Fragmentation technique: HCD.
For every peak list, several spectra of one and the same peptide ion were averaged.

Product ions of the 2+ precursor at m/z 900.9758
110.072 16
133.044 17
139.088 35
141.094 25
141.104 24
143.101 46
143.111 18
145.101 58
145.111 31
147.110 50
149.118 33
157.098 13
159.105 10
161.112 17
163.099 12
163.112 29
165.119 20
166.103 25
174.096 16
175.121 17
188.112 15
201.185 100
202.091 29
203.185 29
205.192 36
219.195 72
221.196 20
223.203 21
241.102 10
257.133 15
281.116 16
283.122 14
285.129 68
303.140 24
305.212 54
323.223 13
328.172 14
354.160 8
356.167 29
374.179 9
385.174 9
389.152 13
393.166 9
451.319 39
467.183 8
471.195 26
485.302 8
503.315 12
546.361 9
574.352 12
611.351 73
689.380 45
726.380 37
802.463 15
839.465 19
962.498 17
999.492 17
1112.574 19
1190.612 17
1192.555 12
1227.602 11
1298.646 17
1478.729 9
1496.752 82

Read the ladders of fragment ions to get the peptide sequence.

Precursor at m/z 900.9758 and 2+, hence neutral mass 1799.937 Da.

y series from the C-terminal end, starting value H2O + H+ (19.018):
y1 451.319: +432.301 = K(+304.21)
y(n) 611.351: +160.032 = a gap, perhaps C + G
y(n) 726.380: +115.029 = D
y(n) 839.465: +113.085 = L/I
y(n) 999.492: +160.027 = a gap, perhaps C + G
y(n) 1112.574: +113.082 = L/I
y(n) 1227.602: +115.028 = D
y(n) 1298.646: +71.044 = A
Last y -> MH+ (whole peptide): 502.30 = a gap, perhaps P + T, after taking off the terminal +304.21

b series, read from the N-terminus, beginning at a proton (1.007):
b2 503.315: +502.308 = a gap, perhaps P + T, after taking off the terminal +304.21
b3 574.352: +71.037 = A
b4 689.380: +115.028 = D
b5 802.463: +113.083 = L/I
b(n) 962.498: +160.035 = a gap, perhaps C + G
b(n) 1190.612: +228.114 = a gap, perhaps D + L/I, or E + V
What is left from the last b ion to MH+ less water: 592.32 = a gap (residues unknown)

Together the steps give (502.308 Da)ADL(160.035 Da)LD(160.032 Da)K[iTRAQ8plex], with each open stretch written as its mass. Mass does not tell L from I, so L stands for either.

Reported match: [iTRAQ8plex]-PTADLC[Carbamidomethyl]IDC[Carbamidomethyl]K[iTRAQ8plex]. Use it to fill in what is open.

Gap 502.308 -> [iTRAQ8plex]-PT (502.306)
Gap 160.035 -> C[Carbamidomethyl] (160.031)
Gap 160.032 -> C[Carbamidomethyl] (160.031)
Peptide mass: 1799.937 Da (calculated).

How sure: 0.99
Interpreted peaks: 451.32 (y1); 611.35 (y2); 726.38 (y3); 839.47 (y4); 999.49 (y5); 1112.57 (y6); 1227.60 (y7); 1298.65 (y8); 503.32 (b2); 574.35 (b3); 689.38 (b4); 802.46 (b5); 962.50 (b6); 1190.61 (b8); 485.30 (b2-H2O); 546.36 (a3); 389.15 (internal-DLC[Carbamidomethyl]); 133.04 (immonium C(cam)); 305.21 (intact tag)